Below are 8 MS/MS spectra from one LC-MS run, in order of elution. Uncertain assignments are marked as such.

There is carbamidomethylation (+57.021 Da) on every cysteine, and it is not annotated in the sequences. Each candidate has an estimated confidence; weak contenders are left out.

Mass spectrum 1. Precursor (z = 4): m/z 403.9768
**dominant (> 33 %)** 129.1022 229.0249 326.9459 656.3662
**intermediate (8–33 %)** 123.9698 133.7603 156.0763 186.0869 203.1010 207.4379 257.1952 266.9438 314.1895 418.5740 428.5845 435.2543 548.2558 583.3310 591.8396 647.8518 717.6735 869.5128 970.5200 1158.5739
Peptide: KKQIEELKGQEVSP
Assignment confidence: probable
What each peak is: b2++ 129.10; GQ internal 186.09; y2 203.10; b2 257.20; b5++ 314.19; b7++ 435.25; b10-NH3++ 583.33; b10++ 591.84; b11-NH3++ 647.85; b11++ 656.37; b7 869.51

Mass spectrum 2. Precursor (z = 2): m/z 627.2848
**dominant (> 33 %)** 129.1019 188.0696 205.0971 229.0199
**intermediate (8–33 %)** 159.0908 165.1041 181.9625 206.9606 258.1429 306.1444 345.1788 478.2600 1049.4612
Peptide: KESPSSTGSSTW
Assignment confidence: probable
What each peak is: Imm-W 159.09; y1 205.10; b2 258.14; y2 306.14; b3 345.18; b11 1049.46

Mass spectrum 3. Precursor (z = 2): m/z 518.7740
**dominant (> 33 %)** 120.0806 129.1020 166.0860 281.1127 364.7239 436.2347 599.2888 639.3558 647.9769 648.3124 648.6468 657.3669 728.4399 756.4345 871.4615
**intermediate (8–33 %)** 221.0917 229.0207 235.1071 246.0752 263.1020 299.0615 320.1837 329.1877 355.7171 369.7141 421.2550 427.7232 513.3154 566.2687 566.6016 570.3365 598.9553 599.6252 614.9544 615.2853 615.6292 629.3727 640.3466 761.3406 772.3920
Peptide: KRLDGSVDF
Assignment confidence: secure
What each peak is: Imm-F 120.08; y1 166.09; y2-H2O 263.10; y2 281.11; b6-H2O++ 320.18; b6++ 329.19; b7-H2O++ 369.71; b8-NH3++ 427.72; b8++ 436.23; b4 513.32; b5 570.34; a6 629.37; b6-H2O 639.36; b6-NH3 640.35; b6 657.37; a7 728.44; b7 756.43; b8 871.46

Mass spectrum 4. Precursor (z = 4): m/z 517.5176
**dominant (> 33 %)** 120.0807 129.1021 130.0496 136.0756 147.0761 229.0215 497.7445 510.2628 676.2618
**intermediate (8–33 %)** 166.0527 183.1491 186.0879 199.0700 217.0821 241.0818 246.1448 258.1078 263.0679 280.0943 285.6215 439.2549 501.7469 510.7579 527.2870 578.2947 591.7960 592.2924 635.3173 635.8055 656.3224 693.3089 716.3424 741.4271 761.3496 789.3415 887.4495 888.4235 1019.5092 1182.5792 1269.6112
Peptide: KVRIDEYDYSKPIQGQQ
Assignment confidence: probable
What each peak is: y1-NH3 130.05; Imm-Y 136.08; y1 147.08; QG internal 186.09; y2-NH3 258.11; b8-NH3++ 501.75; b8++ 510.26; b9++ 591.80; b9++ isotope 592.29; b10++ 635.32; b6 741.43; b7-NH3 887.45; b8 1019.51; b9 1182.58; b10 1269.61

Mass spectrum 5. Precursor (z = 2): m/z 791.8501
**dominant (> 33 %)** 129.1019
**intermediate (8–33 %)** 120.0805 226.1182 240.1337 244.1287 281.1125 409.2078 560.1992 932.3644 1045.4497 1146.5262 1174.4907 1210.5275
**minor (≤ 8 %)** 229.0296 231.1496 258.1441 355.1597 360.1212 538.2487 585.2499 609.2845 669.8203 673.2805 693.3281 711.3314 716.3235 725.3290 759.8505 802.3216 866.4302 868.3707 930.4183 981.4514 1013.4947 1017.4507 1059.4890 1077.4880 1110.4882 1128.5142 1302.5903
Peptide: [Acetyl]-SDKPDM[Oxidation]AEIEKFD
Assignment confidence: secure
What each peak is: Imm-F 120.08; y2 281.11; b3-H2O 355.16; PDM[Oxidation] internal 360.12; y3 409.21; y4 538.25; PDM[Oxidation]AE internal 560.20; b5 585.25; y11++ 669.82; PDM[Oxidation]AEI internal 673.28; b12-H2O++ 716.32; b12++ 725.33; precursor-CH4SO++ 759.85; b8-CH4SO 868.37; b8 932.36; b9-CH4SO 981.45; a9 1017.45; b9 1045.45; b10-CH4SO 1110.49; y10-CH4SO 1146.53; b10 1174.49; y10 1210.53; b11 1302.59

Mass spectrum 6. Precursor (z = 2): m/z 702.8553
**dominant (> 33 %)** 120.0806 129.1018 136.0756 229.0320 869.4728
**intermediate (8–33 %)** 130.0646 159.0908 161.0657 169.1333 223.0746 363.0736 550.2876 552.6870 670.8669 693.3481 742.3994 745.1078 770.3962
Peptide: KIGEAEAAVIEAM[Oxidation]G
Assignment confidence: uncertain
What each peak is: y2 223.07; b8 770.40; b9 869.47

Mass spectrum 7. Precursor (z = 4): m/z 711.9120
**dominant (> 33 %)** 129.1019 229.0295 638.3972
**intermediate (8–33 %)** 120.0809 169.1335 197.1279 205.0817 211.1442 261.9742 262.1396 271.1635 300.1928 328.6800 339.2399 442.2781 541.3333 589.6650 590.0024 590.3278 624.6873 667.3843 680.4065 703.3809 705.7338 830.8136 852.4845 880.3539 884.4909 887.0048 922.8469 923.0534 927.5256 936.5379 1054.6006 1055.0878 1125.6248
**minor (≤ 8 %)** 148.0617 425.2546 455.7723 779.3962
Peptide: KPIPIMPASPQKGHAVNLLDVPVPVAR
Assignment confidence: probable
What each peak is: b3 339.24; y4-NH3 425.25; y4 442.28; b17+++ 589.67; b17+++ isotope 590.00; y6 638.40; b6 680.41; b20+++ 703.38; y8 852.48; b20++ 1054.60

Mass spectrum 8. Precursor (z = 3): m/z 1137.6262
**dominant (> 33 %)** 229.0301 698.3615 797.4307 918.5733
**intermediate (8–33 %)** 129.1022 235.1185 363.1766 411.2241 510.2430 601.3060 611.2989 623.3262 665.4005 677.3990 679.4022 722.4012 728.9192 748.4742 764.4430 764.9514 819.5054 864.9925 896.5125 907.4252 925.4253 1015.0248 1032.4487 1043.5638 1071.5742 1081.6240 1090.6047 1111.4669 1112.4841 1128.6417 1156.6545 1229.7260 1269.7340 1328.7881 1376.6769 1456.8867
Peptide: KLPPNVVAVPDVVQAAEDADILIFVVPHQFIG
Assignment confidence: probable
What each peak is: PH internal 235.12; PHQ internal 363.18; VPDV internal 411.22; PHQF internal 510.24; y5 601.31; PHQFI internal 623.33; y6 698.36; b14++ 728.92; b7 748.47; b15++ 764.44; y7 797.43; b8 819.51; y8 896.51; b9 918.57; b20++ 1015.02; y9 1043.56; b21++ 1071.57; y10 1156.65; b12 1229.73; y11 1269.73; b13 1328.79

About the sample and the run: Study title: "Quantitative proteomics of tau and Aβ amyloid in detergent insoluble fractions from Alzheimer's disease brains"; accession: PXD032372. The sample is from Homo sapiens. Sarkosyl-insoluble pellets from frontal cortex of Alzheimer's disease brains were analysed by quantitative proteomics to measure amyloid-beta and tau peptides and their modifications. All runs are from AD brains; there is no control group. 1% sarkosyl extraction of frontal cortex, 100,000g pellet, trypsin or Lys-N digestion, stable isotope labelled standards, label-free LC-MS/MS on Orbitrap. Proteolytic enzyme: Lys-N. Instrument used: Orbitrap Eclipse. Fragmentation used: HCD.